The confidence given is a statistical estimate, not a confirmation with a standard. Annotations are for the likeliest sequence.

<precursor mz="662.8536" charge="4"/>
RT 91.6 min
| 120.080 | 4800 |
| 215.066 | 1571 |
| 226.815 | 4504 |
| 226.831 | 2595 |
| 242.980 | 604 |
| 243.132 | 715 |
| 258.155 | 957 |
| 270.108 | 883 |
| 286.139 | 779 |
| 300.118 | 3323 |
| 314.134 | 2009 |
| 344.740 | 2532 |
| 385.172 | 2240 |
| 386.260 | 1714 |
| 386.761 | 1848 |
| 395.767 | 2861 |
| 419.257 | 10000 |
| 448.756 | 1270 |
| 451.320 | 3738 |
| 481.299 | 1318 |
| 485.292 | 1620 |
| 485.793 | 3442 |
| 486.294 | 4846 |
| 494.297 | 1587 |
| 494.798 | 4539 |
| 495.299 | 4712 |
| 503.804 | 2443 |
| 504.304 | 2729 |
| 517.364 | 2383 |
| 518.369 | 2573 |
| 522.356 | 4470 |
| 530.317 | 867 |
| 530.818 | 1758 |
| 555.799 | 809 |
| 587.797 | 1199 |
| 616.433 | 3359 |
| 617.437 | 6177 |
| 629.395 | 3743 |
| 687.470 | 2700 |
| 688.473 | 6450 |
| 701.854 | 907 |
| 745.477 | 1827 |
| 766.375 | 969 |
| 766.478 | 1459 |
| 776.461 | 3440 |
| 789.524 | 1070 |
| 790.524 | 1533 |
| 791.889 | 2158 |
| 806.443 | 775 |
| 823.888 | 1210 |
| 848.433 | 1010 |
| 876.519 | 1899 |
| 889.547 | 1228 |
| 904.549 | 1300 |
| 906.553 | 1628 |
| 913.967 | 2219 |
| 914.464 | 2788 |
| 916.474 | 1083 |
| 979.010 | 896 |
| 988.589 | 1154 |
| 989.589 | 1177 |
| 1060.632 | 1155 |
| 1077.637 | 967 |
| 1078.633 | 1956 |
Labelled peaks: 587.80: y_7(2+), 701.85: y_9(2+) +ID, 766.38: y_10(2+) +E, 823.89: y_11(2+) +D, 419.26: b_1 +(tmtpro)-N, 629.40: b_3 +PL, 776.46: b_4 +F, 889.55: b_5 +L, 258.16: y_2-CH4SO, 555.80: y_7-CH4SO(2+), 791.89: y_11-CH4SO(2+), 120.08: imm. F
Call: (tmtpro)-NPLFLLDEIDK(tmtpro)MSSDM(ox)R (0.60) or (tmtpro)-NPLFLLDEIDK(tmtpro)M(ox)SSDMR (0.40)

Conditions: The enzyme used for digestion was trypsin. Which instrument? Orbitrap Fusion Lumos.